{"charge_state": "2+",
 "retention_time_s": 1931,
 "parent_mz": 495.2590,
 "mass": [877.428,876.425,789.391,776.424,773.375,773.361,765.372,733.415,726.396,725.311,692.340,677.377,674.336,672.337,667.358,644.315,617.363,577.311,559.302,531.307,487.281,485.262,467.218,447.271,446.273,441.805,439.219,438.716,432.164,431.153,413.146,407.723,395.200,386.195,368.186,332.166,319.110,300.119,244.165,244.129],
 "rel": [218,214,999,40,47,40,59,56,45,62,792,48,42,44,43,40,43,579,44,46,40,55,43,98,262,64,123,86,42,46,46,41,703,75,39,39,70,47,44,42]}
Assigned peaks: int. SPD 300.119, int. MSI 332.166, y(7)-H2O++ 386.195, y(7)++ 395.200, y(8)++ 438.716, y(4) 446.273, y(5)-H2O 559.302, y(5) 577.311, y(6)-H2O 674.336, y(6) 692.340, y(7) 789.391, y(8) 876.425, y(8) isotope 877.428
Candidates, best first:
1) ISPDMSIAR	very high, 99%
Mods: none; Chemical formula: C41H72N12O14S; Calculated mass: 988.5012 Da; Intensity explained: 74%; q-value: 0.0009; Protein: Ribosome-binding factor A (rbfA, A0A076IZE7); Position in protein: 40-48; Organism: Phocaeicola dorei; Measured neutral mass: 988.503 Da; Residues the ladder does not order: S6-R9

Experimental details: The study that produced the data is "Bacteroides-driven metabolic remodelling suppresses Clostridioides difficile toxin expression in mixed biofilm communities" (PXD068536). Derived from Phocaeicola dorei CL02T00C15. Sample conditions: strain: CL02T00C15; medium: SAB+ broth. Peptides were generated by digestion with trypsin. The mass spectrometer used for acquisition was timsTOF Pro.